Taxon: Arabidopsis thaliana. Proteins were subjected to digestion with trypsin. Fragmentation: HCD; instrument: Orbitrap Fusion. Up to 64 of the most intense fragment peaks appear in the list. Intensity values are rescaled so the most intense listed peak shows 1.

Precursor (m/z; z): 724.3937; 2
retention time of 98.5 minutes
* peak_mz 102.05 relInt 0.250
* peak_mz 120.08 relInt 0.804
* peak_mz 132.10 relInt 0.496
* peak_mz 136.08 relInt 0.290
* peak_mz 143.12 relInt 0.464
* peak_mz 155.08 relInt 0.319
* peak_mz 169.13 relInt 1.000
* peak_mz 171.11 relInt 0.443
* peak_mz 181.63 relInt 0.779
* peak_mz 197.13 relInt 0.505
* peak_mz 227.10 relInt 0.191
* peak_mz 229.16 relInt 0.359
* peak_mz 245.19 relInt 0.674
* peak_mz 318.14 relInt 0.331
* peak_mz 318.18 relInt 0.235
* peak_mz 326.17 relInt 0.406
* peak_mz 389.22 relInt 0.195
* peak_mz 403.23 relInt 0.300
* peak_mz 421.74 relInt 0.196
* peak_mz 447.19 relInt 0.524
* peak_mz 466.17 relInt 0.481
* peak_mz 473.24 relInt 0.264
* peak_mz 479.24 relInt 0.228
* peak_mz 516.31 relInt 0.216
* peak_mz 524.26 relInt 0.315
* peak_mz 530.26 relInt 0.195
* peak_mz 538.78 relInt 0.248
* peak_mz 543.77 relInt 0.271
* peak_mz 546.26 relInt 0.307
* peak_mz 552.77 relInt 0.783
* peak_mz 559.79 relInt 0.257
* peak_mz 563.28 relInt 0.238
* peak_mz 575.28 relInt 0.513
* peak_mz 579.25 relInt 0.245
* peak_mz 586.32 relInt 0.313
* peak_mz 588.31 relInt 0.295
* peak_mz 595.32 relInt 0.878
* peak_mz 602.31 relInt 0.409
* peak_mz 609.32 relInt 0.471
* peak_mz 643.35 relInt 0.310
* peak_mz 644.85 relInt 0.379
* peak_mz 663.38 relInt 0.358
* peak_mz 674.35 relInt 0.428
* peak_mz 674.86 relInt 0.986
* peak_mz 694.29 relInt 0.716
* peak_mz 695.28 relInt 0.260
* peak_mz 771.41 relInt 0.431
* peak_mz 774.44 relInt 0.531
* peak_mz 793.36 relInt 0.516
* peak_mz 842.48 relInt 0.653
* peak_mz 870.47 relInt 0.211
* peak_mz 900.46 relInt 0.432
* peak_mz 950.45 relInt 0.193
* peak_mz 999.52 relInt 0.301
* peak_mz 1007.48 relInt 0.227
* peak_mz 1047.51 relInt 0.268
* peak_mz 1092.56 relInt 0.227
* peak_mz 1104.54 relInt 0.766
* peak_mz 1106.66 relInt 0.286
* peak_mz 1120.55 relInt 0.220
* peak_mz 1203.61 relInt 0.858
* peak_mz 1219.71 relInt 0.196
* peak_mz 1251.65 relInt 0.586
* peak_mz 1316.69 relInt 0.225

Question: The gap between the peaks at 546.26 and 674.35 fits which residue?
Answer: The gap is 128.09, which matches lysine (K), residue mass 128.09.

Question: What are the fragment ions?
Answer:
ion	m/z
y1	132.10
y2	245.19
y7	774.44
y11	1251.65
y12++	674.86
b2	197.13
b5	546.26
b6	674.35
b7	771.41
b8	870.47
b9	999.52
b11	1203.61
b11++	602.31
b12	1316.69
a2	169.13
a8	842.48
internal-PGY	318.14
internal-FGL	318.18
internal-PVE	326.17
internal-PGYE	447.19
internal-PVEF	473.24
internal-PVEFG	530.26
internal-PGYEK	575.28
internal-PVEFGL	643.35
immonium E	102.05
immonium F	120.08
immonium Y	136.08

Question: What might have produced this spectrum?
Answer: VPGYEKPVEFGLL
Estimated confidence: 99%

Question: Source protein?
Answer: Valine--tRNA ligase, mitochondrial 1 (TWN2, P93736), residues 336 to 348 (shared; other genes: 4).